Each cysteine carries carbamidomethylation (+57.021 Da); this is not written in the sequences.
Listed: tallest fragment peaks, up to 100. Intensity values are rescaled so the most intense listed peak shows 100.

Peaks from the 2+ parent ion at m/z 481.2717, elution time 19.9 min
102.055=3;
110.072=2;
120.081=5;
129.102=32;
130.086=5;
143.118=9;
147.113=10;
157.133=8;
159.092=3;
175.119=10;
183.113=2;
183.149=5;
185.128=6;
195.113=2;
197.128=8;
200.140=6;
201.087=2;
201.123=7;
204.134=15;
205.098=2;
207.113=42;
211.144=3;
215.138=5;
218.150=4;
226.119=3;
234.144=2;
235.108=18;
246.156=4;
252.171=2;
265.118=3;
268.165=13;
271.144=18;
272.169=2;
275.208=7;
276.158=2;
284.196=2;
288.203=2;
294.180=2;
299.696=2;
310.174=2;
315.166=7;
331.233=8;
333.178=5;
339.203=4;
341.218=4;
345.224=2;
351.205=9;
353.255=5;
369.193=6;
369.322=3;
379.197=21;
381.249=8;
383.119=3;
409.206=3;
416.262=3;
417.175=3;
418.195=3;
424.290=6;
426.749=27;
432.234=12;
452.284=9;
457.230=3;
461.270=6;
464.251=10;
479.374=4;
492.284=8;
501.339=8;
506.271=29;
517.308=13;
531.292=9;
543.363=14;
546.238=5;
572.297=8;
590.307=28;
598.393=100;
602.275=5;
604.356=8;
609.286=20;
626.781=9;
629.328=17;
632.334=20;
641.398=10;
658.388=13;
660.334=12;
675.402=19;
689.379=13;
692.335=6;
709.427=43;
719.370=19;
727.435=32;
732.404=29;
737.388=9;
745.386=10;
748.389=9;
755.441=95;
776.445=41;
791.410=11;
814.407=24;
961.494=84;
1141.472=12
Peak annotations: 147.113: y1, 218.150: y2, 331.233: y3, 501.339: y5, 598.393: y6, 727.435: y7, 235.108: b2, 129.102: y1-18, 130.086: y1-17, 200.140: y2-18, 201.123: y2-17, 709.427: y7-18, 207.113: a2, 268.165: PGL internal, 284.196: GLL internal, 381.249: PGLL internal, 452.284: PGLLA internal, 102.055: imm. E
Peptide: AYEPGLLAK [0.99]
PTMs: none; Molecular formula: C45H72N10O13; Monoisotopic mass: 960.5280 Da; Share of listed intensity explained: 28%; Bond coverage: 6 of 8; Protein: Mg-protoporphyrin IX chelatase (CHLRE_12g510800v5, A8IKQ6); Organism: Chlamydomonas reinhardtii

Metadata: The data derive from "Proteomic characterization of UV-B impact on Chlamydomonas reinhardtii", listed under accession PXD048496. The analysed material came from Chlamydomonas reinhardtii. Sample details: material: cells, membrane-enriched pellet; treatment: UV-B; time: 16 h; medium: High Salt Medium. Proteolysis was carried out with trypsin. These spectra were measured on Q Exactive HF.